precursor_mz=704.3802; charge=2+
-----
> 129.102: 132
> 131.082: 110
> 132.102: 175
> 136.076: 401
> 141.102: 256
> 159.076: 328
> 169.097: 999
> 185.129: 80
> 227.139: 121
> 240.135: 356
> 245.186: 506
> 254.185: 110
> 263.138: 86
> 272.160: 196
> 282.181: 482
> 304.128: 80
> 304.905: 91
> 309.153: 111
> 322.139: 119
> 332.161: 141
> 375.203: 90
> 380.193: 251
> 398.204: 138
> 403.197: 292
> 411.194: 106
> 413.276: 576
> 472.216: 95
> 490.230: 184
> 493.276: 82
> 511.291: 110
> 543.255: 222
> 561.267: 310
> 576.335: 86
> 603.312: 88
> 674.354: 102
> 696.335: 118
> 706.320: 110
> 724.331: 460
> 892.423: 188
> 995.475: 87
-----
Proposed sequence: SALPAAYSAYPAIL [firm, 99%]
Mass error: +0.9 ppm
Cleavages seen: 8 of 13
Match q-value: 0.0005
Protein match: Uncharacterized protein (HERILL_LOCUS5717, A0A7R8YRC1)
Protein's organism: Hermetia illucens
Neutral mass: 1406.746 Da
Order not shown by the fragments: S1-A2, P4-A6, S8-A9, P11-A12
Matched peaks: 132.102: y1, 245.186: y2, 413.276: y4, 576.335: y5, 159.076: b2, 272.160: b3, 511.291: b6, 674.354: b7, 995.475: b10, 493.276: b6-H2O, 131.082: a2, 240.135: internal-PAA, 282.181: internal-ALP, 304.128: internal-AYS-H2O, 322.139: internal-AYS, 332.161: internal-AYP, 403.197: internal-PAAY, 490.230: internal-PAAYS, 561.267: internal-PAAYSA, 136.076: Y immonium

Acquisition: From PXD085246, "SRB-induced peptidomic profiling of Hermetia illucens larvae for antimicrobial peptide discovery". Sample origin: Hermetia illucens. Recorded for this sample: material: whole larvae; time: fifth-instar larvae, 24 h after challenge; treatment: untreated control; extract: 8 M urea lysate, ultrafiltration filtrate (peptides). No protease was used to prepare these peptides. The fragmentation method was HCD, and the measurements were made on Q Exactive HF-X.